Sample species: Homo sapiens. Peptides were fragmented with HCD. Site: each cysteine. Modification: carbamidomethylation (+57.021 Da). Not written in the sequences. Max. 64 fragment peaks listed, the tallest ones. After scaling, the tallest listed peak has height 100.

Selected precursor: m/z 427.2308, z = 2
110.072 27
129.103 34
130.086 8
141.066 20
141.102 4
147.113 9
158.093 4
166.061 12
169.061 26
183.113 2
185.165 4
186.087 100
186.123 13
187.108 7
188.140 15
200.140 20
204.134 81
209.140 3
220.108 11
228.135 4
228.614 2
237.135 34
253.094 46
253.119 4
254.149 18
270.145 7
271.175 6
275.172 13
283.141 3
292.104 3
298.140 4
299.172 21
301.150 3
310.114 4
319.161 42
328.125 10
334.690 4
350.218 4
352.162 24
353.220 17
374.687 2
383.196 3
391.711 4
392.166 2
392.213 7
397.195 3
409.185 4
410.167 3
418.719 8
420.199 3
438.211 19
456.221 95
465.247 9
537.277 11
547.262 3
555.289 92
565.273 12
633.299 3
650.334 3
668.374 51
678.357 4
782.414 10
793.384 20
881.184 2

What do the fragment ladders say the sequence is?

Precursor: m/z 427.2308; charge: 2+; neutral mass: 852.447 Da.

The y-ion series, read from the C-terminus, with a start of 19.018 (water plus a proton):
y1 147.113: +128.095 = K
y2 204.134: +57.021 = G
y3 319.161: +115.027 = D
y4 456.221: +137.060 = H
y5 555.289: +99.068 = V
y6 668.374: +113.085 = L/I
y7 782.414: +114.040 = N
MH+ exceeds the last y ion by 71.04, corresponding to A

Here is the b series, read from the N-terminus and starting from a proton (1.007):
b2 186.087: +185.080 = possibly A + N, or G + Q
b3 299.172: +113.085 = L/I

The peptide in the match is ANIVHDGK, at 852.445 Da by calculation. The ladders do not distinguish L from I.

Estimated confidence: 0.99
Assignments: {"b2": 186.087, "y4": 456.221, "y5": 555.289, "y2": 204.134, "y6": 668.374, "internal HD": 253.094, "y3": 319.161, "internal VH": 237.135, "y1-H2O": 129.103, "H immonium": 110.072, "b2-NH3": 169.061, "internal VHD": 352.162, "b3": 299.172, "internal NI-CO": 200.140, "y4-H2O": 438.211, "y2-H2O": 186.123, "y5-H2O": 537.277, "y7": 782.414, "y1": 147.113, "internal IVHD": 465.247, "y1-NH3": 130.086, "p-NH3²⁺": 418.719, "y2-NH3": 187.108, "a3": 271.175, "a2": 158.093, "internal VHDG": 409.185, "y6²⁺": 334.690, "internal HDG": 310.114, "internal IVH": 350.218, "y7²⁺": 391.711, "internal NI": 228.135, "y3-H2O": 301.150, "b6-NH3": 633.299, "y7-NH3²⁺": 383.196, "internal VH-CO": 209.140, "y4²⁺": 228.614}